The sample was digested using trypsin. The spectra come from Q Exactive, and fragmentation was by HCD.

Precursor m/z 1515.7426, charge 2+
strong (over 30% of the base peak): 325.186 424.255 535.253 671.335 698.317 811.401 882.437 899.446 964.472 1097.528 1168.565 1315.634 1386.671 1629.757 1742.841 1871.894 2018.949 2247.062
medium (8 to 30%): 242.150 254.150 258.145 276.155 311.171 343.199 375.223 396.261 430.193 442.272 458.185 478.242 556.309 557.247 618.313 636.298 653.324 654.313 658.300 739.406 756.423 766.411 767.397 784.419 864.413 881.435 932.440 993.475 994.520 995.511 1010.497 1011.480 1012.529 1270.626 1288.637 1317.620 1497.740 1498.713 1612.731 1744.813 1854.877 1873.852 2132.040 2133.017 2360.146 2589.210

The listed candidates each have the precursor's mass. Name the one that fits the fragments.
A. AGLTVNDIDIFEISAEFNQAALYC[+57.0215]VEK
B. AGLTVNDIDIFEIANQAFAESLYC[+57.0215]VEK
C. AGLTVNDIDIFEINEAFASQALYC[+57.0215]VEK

The answer is C.

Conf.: very high
Matched peaks: 276.16 (y2), 375.22 (y3), 535.25 (y4), 698.32 (y5), 811.40 (y6), 882.44 (y7), 1010.50 (y8), 1097.53 (y9), 1168.57 (y10), 1315.63 (y11), 1386.67 (y12), 1629.76 (y14), 1742.84 (y15), 1871.89 (y16), 2018.95 (y17), 2132.04 (y18), 2247.06 (y19), 2360.15 (y20), 2589.21 (y22), 242.15 (b3), 343.20 (b4), 556.31 (b6), 671.34 (b7), 784.42 (b8), 899.45 (b9), 1012.53 (b10), 1288.64 (b12), 258.15 (y2-H2O), 993.48 (y8-NH3), 1612.73 (y14-NH3), 325.19 (b4-H2O), 424.26 (b5-H2O), 653.32 (b7-H2O), 654.31 (b7-NH3), 766.41 (b8-H2O), 767.40 (b8-NH3), 881.44 (b9-H2O), 994.52 (b10-H2O), 995.51 (b10-NH3), 1270.63 (b12-H2O), 756.42 (a8), 430.19 (TVND internal), 458.19 (NDID internal)